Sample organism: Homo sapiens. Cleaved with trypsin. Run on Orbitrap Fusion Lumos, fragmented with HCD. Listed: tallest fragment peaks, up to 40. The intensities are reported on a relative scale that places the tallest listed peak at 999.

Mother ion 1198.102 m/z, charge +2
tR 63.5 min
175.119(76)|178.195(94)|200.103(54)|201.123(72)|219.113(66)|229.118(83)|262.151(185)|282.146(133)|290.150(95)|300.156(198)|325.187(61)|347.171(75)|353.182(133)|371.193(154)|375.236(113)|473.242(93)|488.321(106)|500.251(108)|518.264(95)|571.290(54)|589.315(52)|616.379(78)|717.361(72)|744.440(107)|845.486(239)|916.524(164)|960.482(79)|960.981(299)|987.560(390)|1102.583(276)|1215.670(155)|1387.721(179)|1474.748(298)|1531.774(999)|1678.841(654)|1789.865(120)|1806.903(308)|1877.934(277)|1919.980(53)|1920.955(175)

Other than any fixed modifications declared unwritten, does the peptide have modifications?
Yes - carbamidomethylation on D11.

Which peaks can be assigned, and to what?
y1: 175.119
int(AQ): 200.103
a2: 201.123
int(AF): 219.113
b2: 229.118
y2: 262.151
b3-H2O: 282.146
int(AAF): 290.150
b3: 300.156
int(FAQ): 347.171
b4-H2O: 353.182
b4: 371.193
y3: 375.236
y4: 488.321
b5-H2O: 500.251
b5: 518.264
b6-H2O: 571.290
y5: 616.379
b7: 717.361
y6: 744.440
y7: 845.486
y8: 916.524
y9: 987.560
y10: 1102.583
y11: 1215.670
y12: 1387.721
y13: 1474.748
y14: 1531.774
y15: 1678.841
y16-NH3: 1789.865
y16: 1806.903
y17: 1877.934

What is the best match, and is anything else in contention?
* EVAAFAQFGSD[Carbamidomethyl]LDAATQQLLSR, very likely

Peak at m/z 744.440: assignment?
m/z 744.440: y6, the last 6 residues (QQLLSR), charge 1+.